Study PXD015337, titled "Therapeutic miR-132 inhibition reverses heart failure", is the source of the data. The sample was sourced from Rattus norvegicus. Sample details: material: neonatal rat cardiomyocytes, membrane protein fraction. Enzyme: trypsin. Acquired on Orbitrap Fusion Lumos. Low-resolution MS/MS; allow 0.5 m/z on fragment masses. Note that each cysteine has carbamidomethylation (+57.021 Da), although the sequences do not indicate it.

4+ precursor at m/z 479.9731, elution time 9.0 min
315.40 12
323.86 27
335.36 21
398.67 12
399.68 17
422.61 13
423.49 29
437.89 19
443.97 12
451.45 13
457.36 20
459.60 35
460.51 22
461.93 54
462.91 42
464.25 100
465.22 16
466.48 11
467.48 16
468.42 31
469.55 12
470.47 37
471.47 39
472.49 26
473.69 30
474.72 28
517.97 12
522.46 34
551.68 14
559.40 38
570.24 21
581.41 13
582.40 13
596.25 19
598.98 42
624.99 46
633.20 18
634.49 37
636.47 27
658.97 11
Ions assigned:
ion	m/z
y7(2+)	437.89
y9(2+) +NE	559.40
y10(2+) +M	624.99
b4	570.24
b8(2+)	522.46
b10(2+) +ID	636.47
b5(2+) or y8(3+)	335.36
Match: M(+15.99)REHVMNEIDNNKDR
Probability: 0.85
Runners-up: MREHVM(+15.99)NEIDNNKDR, probability 0.10
Mods: oxidation on M1
Elemental formula: C75H125N27O28S2
Calculated monoisotopic mass: 1915.8629 Da
Explained intensity: 20%
Bonds covered: 5 of 14
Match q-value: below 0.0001
Protein's organism: Rattus norvegicus